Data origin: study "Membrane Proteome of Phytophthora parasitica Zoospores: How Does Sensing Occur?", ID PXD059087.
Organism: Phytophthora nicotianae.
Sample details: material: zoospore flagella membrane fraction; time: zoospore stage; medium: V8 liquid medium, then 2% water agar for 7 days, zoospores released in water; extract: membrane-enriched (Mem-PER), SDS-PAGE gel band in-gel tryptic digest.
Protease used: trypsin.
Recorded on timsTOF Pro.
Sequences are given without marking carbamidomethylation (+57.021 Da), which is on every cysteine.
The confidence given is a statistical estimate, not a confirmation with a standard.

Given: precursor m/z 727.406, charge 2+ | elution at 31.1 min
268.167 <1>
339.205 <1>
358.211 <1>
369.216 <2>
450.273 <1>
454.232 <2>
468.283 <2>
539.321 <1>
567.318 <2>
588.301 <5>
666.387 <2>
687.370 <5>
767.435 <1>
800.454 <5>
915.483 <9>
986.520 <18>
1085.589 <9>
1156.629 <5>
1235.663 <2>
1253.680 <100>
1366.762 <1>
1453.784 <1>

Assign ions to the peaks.
268.167 (int PAV), 339.205 (int PAVA), 358.211 (y3), 369.216 (b4), 450.273 (b5-H2O), 454.232 (int PAVAD), 468.283 (b5), 539.321 (b6), 567.318 (int PAVADL), 588.301 (y5), 687.370 (y6), 767.435 (b8), 800.454 (y7), 915.483 (y8), 986.520 (y9), 1085.589 (y10), 1156.629 (y11), 1235.663 (y12-H2O), 1253.680 (y12), 1366.762 (y13)

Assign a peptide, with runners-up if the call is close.
SLPAVADLVTENPK
Match probability: 0.99

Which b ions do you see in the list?
b4, b5, b6 and b8.

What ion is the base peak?
m/z 1253.680 corresponds to y12, i.e. the last 12 residues (PAVADLVTENPK), charge 1+.

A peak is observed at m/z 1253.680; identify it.
Ion: y12. m/z: 1253.680. Corresponds to the last 12 residues (PAVADLVTENPK), charge 1+.